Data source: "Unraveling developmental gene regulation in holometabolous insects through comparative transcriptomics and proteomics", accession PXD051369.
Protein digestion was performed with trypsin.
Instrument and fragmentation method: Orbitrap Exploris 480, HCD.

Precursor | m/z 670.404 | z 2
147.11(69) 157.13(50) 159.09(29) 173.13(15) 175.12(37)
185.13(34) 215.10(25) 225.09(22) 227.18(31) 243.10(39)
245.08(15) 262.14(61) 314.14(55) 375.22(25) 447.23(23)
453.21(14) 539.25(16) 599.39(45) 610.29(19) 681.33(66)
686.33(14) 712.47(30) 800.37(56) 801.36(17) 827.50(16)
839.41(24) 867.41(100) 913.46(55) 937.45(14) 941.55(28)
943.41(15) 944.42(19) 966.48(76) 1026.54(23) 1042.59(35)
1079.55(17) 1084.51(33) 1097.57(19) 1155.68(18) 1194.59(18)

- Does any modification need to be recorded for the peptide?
  None.

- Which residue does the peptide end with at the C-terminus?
  It is arginine (R).

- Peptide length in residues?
  Peptide length = 12 residues.

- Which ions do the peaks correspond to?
  175.12 is y1 +R; 599.39 is y5; 712.47 is y6 +L; 827.50 is y7 +D; 941.55 is y8 +N; 1042.59 is y9 +T; 1155.68 is y10 +L; 185.13 is b2 +AI; 157.13 is a2

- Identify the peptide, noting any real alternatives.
  AILTNDLPTLIR
Certainty: confident, 99%

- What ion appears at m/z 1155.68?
  m/z 1155.68 is identified as y10, representing the last 10 residues (LTNDLPTLIR), charge 1+.